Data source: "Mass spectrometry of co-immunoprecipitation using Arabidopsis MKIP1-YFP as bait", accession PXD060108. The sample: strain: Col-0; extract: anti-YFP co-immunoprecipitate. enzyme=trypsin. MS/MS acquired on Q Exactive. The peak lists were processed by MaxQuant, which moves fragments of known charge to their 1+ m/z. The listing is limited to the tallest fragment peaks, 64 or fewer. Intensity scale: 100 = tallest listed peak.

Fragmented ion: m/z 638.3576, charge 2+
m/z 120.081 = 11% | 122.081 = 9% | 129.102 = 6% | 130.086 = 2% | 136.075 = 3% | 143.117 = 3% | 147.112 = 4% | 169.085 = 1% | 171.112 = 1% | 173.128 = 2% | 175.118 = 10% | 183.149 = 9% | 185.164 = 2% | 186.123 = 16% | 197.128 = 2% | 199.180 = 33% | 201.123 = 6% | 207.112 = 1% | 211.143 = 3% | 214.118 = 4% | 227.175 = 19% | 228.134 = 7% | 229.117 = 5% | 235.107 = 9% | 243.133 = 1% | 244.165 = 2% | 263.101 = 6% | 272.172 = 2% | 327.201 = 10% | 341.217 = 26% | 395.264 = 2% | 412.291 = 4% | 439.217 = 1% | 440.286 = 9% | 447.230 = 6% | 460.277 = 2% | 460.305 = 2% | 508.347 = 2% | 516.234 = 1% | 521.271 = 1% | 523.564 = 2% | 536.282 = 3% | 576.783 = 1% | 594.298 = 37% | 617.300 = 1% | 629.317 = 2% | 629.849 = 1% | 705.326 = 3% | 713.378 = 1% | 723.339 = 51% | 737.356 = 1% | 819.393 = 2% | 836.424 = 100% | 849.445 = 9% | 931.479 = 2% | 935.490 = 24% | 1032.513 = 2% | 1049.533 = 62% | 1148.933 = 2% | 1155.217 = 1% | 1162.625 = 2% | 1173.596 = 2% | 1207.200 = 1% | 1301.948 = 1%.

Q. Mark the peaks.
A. 120.081 imm(F), 175.118 y1, 186.123 int NV-CO, 199.180 a2, 214.118 int NV, 227.175 b2, 228.134 int LN, 243.133 int LE, 327.201 int LNV, 341.217 b3, 412.291 a4, 440.286 b4, 447.230 y4, 594.298 y5, 705.326 y6-H2O, 723.339 y6, 819.393 y7-NH3, 836.424 y7, 935.490 y8, 1032.513 y9-NH3, 1049.533 y9, 1162.625 y10

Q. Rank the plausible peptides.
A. {"LLNVLEFNSAR": "99%"}

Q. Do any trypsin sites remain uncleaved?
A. The peptide contains none.